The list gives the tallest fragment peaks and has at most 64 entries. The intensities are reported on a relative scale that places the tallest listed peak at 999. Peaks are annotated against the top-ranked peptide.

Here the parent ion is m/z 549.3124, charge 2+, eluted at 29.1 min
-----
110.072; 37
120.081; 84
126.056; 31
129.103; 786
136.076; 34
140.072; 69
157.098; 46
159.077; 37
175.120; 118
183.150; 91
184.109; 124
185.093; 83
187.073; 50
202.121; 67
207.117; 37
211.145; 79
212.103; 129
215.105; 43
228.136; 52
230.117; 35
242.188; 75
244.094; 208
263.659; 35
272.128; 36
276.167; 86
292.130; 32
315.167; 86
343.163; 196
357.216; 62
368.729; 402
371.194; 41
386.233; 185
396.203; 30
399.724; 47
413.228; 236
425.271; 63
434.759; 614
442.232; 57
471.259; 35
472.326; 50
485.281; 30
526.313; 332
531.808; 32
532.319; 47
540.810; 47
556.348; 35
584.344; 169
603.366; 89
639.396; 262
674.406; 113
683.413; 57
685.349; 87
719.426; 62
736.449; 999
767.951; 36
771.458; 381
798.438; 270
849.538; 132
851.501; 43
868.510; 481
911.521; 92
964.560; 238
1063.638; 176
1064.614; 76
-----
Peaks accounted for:
175.120 → y(1) +R
472.326 → y(4) +ALL
603.366 → y(5) +M
674.406 → y(6) +A
771.458 → y(7) +P
386.233 → y(7)^2
868.510 → y(8) +P
434.759 → y(8)^2
485.281 → y(9)^2 +T
230.117 → b(2) +QT
212.103 → b(2)-18
202.121 → a(2)
Proposed sequence: QTPPAMALLR, probability 99%
PTMs: none
Share of listed intensity explained: 26%
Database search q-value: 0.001
Apparently also in the isolation window: LKDAGVVDLPLLHTR (3+, m/z 549.66): b(2) 242.188, y(2) 276.167, b(3) 357.216, y(3) 413.228, y(4) 526.313, b(6) 584.344, y(5) 639.396, b(7) 683.413, y(6) 736.449, b(8) 798.438, y(7) 849.538, b(9) 911.521, y(8) 964.560

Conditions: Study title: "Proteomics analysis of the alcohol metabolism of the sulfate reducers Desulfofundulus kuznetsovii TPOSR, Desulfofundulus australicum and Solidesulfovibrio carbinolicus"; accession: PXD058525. Conditions of this sample: material: cells; genotype: wild type; treatment: electron donor: methanol; dose: 20 mM; medium: sulfate basal medium with cobalt and vitamin B12; time: mid-exponential phase. The enzyme used for digestion was trypsin. The mass spectrometer used was Orbitrap Exploris 480, with HCD as the fragmentation method.